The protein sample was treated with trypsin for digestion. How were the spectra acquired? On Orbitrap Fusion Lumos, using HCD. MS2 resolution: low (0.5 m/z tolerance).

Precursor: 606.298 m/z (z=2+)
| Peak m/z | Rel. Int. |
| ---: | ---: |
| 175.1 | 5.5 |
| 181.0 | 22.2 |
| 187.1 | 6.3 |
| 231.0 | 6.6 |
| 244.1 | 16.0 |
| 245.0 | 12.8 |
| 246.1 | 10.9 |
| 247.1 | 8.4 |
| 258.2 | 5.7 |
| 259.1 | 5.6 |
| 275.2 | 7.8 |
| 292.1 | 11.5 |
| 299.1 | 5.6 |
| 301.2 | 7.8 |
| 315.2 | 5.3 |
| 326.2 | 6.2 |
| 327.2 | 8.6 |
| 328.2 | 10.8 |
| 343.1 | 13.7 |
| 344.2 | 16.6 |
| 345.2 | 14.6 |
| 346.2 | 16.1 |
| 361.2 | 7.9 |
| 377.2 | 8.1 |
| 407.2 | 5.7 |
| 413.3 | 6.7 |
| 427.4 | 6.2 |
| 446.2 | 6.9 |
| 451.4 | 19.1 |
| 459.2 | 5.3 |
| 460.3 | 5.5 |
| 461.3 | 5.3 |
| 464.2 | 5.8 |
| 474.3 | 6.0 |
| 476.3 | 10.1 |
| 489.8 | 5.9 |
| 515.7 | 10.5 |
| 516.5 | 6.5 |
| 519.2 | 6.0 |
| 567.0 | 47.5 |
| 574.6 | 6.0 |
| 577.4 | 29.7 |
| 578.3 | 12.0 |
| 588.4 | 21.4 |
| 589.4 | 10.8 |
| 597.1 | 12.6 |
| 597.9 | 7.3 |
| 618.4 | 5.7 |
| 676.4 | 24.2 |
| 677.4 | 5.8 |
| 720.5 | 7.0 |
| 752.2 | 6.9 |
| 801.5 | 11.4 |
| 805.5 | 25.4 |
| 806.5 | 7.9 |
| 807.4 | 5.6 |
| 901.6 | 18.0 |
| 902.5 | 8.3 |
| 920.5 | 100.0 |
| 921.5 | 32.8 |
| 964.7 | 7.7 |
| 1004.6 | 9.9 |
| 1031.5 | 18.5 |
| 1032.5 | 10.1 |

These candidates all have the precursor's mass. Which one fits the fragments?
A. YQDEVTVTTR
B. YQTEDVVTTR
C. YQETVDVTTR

A, namely YQDEVTVTTR.

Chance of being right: 99%
Fragment annotation: 175.1 = y1 | 258.2 = y2-H2O | 275.2 = b2-NH3 | 292.1 = b2 | 377.2 = y3 | 407.2 = b3 | 459.2 = y4-NH3 | 476.3 = y4 | 519.2 = b4-NH3 | 577.4 = y5 | 578.3 = y5 iso1 | 597.1 = prec-H2O²⁺ | 618.4 = b5-NH3 | 676.4 = y6 | 677.4 = y6 iso1 | 805.5 = y7 | 806.5 = y7 iso1 | 920.5 = y8 | 921.5 = y8 iso1 | 1031.5 = y9-NH3 | 1032.5 = y9-NH3 iso1